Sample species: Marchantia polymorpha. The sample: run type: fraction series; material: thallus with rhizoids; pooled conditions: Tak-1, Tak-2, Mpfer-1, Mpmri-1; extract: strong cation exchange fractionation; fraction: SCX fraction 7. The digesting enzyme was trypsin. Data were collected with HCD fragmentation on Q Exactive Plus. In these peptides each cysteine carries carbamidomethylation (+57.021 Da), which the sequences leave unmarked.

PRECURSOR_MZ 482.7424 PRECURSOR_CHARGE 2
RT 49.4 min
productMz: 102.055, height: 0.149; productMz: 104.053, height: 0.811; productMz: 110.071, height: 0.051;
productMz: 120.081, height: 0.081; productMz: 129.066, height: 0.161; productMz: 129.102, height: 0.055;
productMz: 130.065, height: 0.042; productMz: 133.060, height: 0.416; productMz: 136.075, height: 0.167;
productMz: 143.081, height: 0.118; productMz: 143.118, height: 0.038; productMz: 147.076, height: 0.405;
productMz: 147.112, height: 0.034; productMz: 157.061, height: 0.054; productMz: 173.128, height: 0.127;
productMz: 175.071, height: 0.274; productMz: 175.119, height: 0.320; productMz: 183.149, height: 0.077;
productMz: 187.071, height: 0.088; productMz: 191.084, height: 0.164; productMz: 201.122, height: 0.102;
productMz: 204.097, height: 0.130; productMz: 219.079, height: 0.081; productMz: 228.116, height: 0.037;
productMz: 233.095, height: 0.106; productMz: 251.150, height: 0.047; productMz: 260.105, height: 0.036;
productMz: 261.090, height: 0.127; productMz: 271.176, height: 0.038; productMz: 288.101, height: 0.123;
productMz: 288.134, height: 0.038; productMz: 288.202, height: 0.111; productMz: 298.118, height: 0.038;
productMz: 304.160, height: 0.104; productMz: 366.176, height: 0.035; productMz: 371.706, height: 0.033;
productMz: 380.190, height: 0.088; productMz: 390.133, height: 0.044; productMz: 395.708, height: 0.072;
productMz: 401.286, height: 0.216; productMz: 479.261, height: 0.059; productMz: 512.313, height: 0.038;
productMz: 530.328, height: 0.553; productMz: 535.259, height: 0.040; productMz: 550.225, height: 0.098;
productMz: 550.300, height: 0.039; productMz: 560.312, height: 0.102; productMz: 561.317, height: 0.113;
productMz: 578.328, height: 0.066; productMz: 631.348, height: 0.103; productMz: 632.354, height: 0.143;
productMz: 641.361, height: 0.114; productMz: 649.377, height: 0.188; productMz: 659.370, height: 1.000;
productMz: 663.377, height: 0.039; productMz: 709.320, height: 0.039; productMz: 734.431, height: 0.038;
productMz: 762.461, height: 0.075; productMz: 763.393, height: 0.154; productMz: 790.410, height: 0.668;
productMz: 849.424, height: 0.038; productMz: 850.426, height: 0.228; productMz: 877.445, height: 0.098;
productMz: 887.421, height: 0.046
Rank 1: SSMEEIIR - confident
Chemical formula: C39H69N11O15S; Precursor mass error: +0.7 ppm; Backbone bonds with an ion: 7 of 7; Protein's organism: Marchantia polymorpha; Stretches of unproven order: none
Matched peaks: 659.370 (y5) | 104.053 (imm. M) | 790.410 (y6) | 530.328 (y4) | 147.076 (a2) | 175.119 (y1) | 175.071 (b2) | 401.286 (y3) | 191.084 (internal-SM-CO) | 102.055 (imm. E) | 261.090 (internal-ME) | 288.101 (b3-H2O) | 641.361 (y5-H2O) | 288.202 (y2) | 233.095 (internal-ME-CO) | 877.445 (y7) | 219.079 (internal-SM) | 395.708 (y6^2) | 157.061 (b2-H2O) | 390.133 (internal-MEE) | 512.313 (y4-H2O) | 271.176 (y2-NH3)